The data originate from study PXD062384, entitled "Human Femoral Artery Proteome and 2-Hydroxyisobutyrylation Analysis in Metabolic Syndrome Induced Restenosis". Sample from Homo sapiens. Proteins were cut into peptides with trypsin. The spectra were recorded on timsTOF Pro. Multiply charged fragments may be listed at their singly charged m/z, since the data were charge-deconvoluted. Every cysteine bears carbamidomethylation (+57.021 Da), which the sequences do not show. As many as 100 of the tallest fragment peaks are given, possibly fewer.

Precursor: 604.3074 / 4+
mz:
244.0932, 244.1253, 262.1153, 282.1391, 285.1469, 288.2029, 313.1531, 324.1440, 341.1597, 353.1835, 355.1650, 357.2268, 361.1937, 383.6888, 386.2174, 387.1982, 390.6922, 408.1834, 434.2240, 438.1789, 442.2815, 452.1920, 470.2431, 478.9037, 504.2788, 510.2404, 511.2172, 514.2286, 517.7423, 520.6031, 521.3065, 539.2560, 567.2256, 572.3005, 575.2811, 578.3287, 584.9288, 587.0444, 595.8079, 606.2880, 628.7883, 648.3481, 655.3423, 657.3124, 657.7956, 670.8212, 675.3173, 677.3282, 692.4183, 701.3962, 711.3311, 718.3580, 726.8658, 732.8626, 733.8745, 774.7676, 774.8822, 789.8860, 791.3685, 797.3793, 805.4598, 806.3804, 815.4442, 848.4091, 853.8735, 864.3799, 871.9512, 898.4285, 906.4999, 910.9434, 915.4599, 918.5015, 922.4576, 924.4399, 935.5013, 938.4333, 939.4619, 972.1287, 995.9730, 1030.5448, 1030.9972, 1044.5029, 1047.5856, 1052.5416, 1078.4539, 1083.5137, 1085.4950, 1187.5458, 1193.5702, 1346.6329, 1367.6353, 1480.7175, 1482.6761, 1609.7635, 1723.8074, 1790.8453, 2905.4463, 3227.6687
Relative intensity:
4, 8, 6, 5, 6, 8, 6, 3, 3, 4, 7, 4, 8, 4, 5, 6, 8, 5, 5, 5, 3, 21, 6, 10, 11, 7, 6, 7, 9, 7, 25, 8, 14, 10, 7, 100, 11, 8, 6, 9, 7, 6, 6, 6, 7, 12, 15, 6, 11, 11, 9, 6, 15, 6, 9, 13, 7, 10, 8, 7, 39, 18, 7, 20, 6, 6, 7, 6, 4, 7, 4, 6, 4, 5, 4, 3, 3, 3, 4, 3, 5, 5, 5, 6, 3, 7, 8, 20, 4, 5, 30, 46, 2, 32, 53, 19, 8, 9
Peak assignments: y4 (521.3065) | y5 +G (578.3287) | y7 +NI (805.4598) | y9 +LE (1047.5856) | b5 (572.3005) | b8 +TQN (915.4599) | b11 +WHQ(deam) (1367.6353) | b12 +L (1480.7175) | b13 +E (1609.7635) | b14 +N (1723.8074) | b14(3+) (575.2811) | y4-17 (504.2788) | y9-17 (1030.5448) | y11-18(2+) (648.3481) | b6-18 (655.3423) | b8-17 (898.4285) | b9-18 (1083.5137) | b11-18(2+) (675.3173) | b17-17(2+) (995.9730) | int. NE (244.0932) | int. WH (324.1440)
Candidate peptides:
#1 KINESTQNWHQ(deam)LENIGNFIK - 0.40
#2 KINESTQN(deam)WHQLENIGNFIK - 0.35
#3 KINESTQ(deam)NWHQLENIGNFIK - 0.10
Positional isomers that this scan does not fully resolve.
From protein: Calponin-1 (CNN1, P51911)
Taxon: Homo sapiens